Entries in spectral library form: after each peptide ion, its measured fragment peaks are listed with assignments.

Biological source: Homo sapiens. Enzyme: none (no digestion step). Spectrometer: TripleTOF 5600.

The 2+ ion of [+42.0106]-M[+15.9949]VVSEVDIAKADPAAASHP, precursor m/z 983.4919
110.070 32 immonium H
110.082 30
129.105 28
136.073 37
138.058 15
190.045 24
190.053 100 b1
217.081 14
261.132 22
268.162 17
289.120 66 b2
289.129 51
289.135 33
296.198 18
309.165 15
324.189 27 b3-CH4SO
386.206 19
388.177 24
388.188 63 b3
388.197 45
388.204 18
388.209 18
411.206 20 y4
431.186 18
449.188 21
449.238 18
457.214 19 b4-H2O
469.231 16
475.229 19 b4
517.258 28
535.252 25 y6-H2O
540.266 22 b5-CH4SO
586.248 23 b5-H2O
620.222 14
637.232 14
650.308 27 b12-NH3²⁺
650.316 25
650.323 17 y7
650.329 49
650.343 55
703.330 21 b6
836.377 16 y9
847.409 14
920.473 19
964.484 27 y10
1035.534 26 y11
1263.577 16
1263.617 20 y13
1299.589 16 b12-NH3
1316.622 16 b12
1381.609 14
1849.897 22
1901.968 57
1901.994 30
1964.946 77
1964.965 58
1964.983 21
1965.002 45
1965.027 52
1965.906 47
2317.146 15
2457.079 15
2460.117 22
2960.433 18
P(correct): 0.99

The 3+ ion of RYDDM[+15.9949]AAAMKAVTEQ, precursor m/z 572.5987
110.066 13
110.072 42
120.080 22
129.103 77
136.074 19 immonium Y
147.073 51
159.090 17
203.095 16
258.099 14
258.112 15 y2-H2O
259.088 28 y2-NH3
259.103 15
377.164 15 y3
449.196 14
511.300 14
550.214 22
550.225 62 b4
550.237 28
675.367 14 y6
675.383 14
681.272 19
697.270 38 b5
768.278 14
768.291 31
768.301 18 b6
768.308 16
822.409 15
823.333 19
823.349 16
839.317 25
839.332 31 b7
839.355 29
877.446 36 y8
894.352 13
894.366 14
910.361 14
910.368 20 b8
910.391 14
910.404 14
963.581 14
1041.399 19
1041.412 44 b9
1041.426 40
1058.453 22
1099.400 15
1240.531 18 b11
1339.635 48 b12
1405.754 20
1569.699 45 b14
1569.730 29
1611.786 17
1710.456 13
1714.828 33
1714.893 32
1715.000 38
1715.585 27
1715.659 46
1715.831 52
1716.092 100
2025.905 23
2080.877 16
2114.918 16
2253.838 24
2536.115 20
P(correct): 0.99

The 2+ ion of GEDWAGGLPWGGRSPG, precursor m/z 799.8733
159.092 10 immonium W
173.093 3 y2
187.074 4 b2
230.122 2
256.144 4 int PW-CO
258.121 2 int WA
260.124 2 y3
274.119 6
284.139 5 int PW
302.105 11
328.117 3
341.159 4 int PWG
370.163 3
373.144 4
415.206 2
423.173 2
430.170 3 int DWAG
440.217 3
442.169 2
457.251 2
460.180 5 a4
473.249 4 y5
485.243 2
487.192 3
488.178 3 b4
512.257 3 y6-H2O
514.187 2
528.245 3
530.267 13 y6
531.220 3 a5
537.257 4
541.206 4 b5-H2O
554.282 7 int PWGGR
556.233 2
559.214 6 b5
582.251 2
596.295 2
600.270 3
613.319 3
624.288 3
627.271 3
641.308 3
673.254 3 b7
716.346 6 y7
740.306 2
758.346 4 a8
768.328 6 b8-H2O
786.337 9 b8
795.387 4 y8-H2O
796.374 5 y8-NH3
813.397 100 y8
831.433 2
926.462 3
926.488 6 y9
983.503 10 y10
1040.523 41 y11
1041.544 5
1111.563 23 y12
1297.635 2 y13
1398.634 2
1426.610 2
1426.656 2 b14
1426.679 2
1598.738 7 parent
P(correct): 0.99

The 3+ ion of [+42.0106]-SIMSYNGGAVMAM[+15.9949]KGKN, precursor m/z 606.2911
104.056 17 immonium M
129.104 8
136.077 14 immonium Y
159.087 8
197.134 8
219.077 8
223.108 24
223.124 6
225.123 53 b2-H2O
229.091 7
229.151 8
243.130 28 b2
243.139 11
374.175 10 b3
423.269 8
446.264 6
446.277 9 y4
461.206 12 b4
540.274 7 y11²⁺
593.316 7 y5
600.342 8
627.428 9
663.342 8
664.349 14 y6
664.368 9
722.861 13
722.872 10
731.380 9
747.322 8
779.351 7 y15-NH3²⁺
779.384 7
787.889 12
795.370 18
795.387 15 y7
795.402 22
795.421 9
883.425 9
894.462 6 y8
968.493 7
1079.540 11 y11
1079.568 9
1193.558 12
1193.582 20 y12
1193.624 12
1211.573 8
1253.627 7
1253.674 15
1352.713 14
1352.733 9
1356.639 25 y13
1356.672 19
1379.684 9 y14-CH4SO
1425.670 11 y14-H2O
1426.703 10
1443.680 100 y14
1556.726 16 y15-H2O
1574.694 35
1574.727 62 y15
1574.813 9
1574.847 6
1580.811 11
1815.853 8
1815.948 14
1817.012 12
P(correct): 0.90